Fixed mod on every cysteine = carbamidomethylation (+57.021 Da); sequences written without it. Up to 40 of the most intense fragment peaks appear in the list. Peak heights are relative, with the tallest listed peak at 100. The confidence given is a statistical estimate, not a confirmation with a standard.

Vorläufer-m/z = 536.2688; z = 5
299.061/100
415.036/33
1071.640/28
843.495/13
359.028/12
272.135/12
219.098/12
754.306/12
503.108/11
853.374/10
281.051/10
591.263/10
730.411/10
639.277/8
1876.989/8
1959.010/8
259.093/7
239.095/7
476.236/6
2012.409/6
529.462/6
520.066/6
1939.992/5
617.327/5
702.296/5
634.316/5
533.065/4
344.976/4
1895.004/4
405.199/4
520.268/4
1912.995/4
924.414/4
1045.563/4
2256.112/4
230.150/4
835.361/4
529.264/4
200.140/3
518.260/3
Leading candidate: RDRRIYANM[Dioxidation]FKKFAEQDAKEE (35%) or something else (65%)
Peak assignments:
y2-H2O 259.09
b2 272.14
y3 405.20
y4 476.24
y5 591.26
y6-NH3 702.30
b8 1045.56
b15 1959.01
b18-NH3 2256.11

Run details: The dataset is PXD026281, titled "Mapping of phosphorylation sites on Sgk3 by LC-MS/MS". The biological source of the sample is Homo sapiens. Sample conditions: strain: HEK 293T cells (expression host); material: purified recombinant Sgk3 protein; extract: GluC digest. For digestion, Glu-C was used. Instrument of acquisition: Q Exactive. Where isotope peaks gave a fragment's charge, it was converted to its singly charged m/z.